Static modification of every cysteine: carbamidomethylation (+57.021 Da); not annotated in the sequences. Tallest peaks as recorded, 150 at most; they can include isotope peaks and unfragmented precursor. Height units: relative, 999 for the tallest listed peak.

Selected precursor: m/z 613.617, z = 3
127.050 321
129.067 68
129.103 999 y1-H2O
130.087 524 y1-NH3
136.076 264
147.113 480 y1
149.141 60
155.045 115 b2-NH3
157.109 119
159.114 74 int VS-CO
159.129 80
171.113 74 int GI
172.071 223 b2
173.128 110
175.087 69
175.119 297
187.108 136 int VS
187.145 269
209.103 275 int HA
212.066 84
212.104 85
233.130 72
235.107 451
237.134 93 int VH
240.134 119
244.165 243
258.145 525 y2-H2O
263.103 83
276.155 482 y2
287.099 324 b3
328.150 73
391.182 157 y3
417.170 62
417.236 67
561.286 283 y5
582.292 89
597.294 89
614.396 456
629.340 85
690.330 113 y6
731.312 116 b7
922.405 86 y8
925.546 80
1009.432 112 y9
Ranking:
1. GNDVHAHVSTMEGIDEK (99%)
Mods: none
Elemental formula: C75H119N23O29S
Calculated mass: 1837.8265 Da
Intensity explained: 58%
Cleavages seen: 10 of 16
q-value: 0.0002
Protein match: Fatty acid synthase subunit beta (SMACR_00840, A0A8S8ZKQ6)
Location: 116-132
Species: Sordaria macrospora
Measured neutral mass: 1837.829 Da
Order not shown by the fragments: G1-N2, V4-H7, T10-M11, G13-I14

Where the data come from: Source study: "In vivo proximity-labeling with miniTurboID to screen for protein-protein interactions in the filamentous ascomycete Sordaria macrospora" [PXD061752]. The sample was sourced from Sordaria macrospora. Protease: trypsin. The instrument used was Q Exactive HF. Fragment peaks have been charge-reduced to 1+ wherever their charge could be determined.